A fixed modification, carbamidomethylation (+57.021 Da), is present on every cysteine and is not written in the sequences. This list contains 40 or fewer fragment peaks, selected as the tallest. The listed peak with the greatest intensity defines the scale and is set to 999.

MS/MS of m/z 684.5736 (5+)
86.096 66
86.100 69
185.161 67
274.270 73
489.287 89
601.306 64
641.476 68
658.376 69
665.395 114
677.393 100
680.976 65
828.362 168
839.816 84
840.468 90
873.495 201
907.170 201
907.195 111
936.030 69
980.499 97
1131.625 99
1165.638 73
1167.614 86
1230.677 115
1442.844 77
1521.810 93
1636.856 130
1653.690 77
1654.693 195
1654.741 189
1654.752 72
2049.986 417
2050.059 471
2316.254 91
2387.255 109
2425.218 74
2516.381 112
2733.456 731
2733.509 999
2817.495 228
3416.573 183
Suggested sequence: GSQTGGIVTTEAPIHVSNVQLVVEKDGNKVVSR [0.60]
Precursor neutral mass: 3417.832 Da
Peak identities:
imm L/I 86.096
b7 601.306
precursor-H2O^5 680.976
y23+++ 839.816
y24+++ 873.495
y25+++ 907.170
y17++ 936.030
b20-NH3++ 980.499
y10 1131.625
y11 1230.677
y13 1442.844

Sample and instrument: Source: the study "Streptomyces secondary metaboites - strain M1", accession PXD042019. Sample from Streptomyces globisporus. The sample: strain: M1 (rhizosphere isolate); material: mycelium (intracellular proteins); time: 3 days; extract: tryptic/Lys-C peptides of TCA-precipitated protein. Digest: trypsin. Run on TripleTOF 5600.